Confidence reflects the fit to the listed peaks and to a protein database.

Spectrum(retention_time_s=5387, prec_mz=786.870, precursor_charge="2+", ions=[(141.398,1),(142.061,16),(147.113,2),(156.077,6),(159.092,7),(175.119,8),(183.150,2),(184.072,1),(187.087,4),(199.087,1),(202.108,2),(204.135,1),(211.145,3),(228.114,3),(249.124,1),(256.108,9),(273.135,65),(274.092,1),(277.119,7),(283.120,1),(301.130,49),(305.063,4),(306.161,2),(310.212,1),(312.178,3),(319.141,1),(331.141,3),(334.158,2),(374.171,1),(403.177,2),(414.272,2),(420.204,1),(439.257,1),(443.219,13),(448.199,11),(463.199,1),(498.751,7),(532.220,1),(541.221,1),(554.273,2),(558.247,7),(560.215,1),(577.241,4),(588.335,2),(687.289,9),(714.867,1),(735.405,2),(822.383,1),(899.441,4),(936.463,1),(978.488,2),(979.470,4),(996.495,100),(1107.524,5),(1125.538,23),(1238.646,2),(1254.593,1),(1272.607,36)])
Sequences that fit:
  (+57.02)-GWFEPIVEDMHR - weak
Neutral mass: 1571.725 Da
Assignments: immonium W 159.092, y1 175.119, PI-CO internal 183.150, PI internal 211.145, FE-CO internal 249.124, a2 273.135, FE internal 277.119, b2-H2O 283.120, b2 301.130, WF-CO internal 306.161, PIV internal 310.212, y2 312.178, WF internal 334.158, FEP internal 374.171, a3 420.204, EPIV internal 439.257, y3 443.219, b3 448.199, WFE internal 463.199, y8(2+) 498.751, y4-NH3 541.221, y9-H2O(2+) 554.273, y4 558.247, b4 577.241, y5 687.289, y7 899.441, y8-H2O 978.488, y8-NH3 979.470, y8 996.495, y9-H2O 1107.524, y9 1125.538, y10-H2O 1254.593, y10 1272.607

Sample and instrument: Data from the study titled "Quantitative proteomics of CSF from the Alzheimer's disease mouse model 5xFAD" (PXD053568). Sample origin: Mus musculus. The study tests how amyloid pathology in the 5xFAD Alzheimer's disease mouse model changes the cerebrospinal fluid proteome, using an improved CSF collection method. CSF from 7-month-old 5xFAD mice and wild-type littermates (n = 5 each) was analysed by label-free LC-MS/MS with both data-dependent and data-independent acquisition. The sample: material: cerebrospinal fluid. For digestion, trypsin was used. Which instrument and fragmentation? Q Exactive HF and HCD.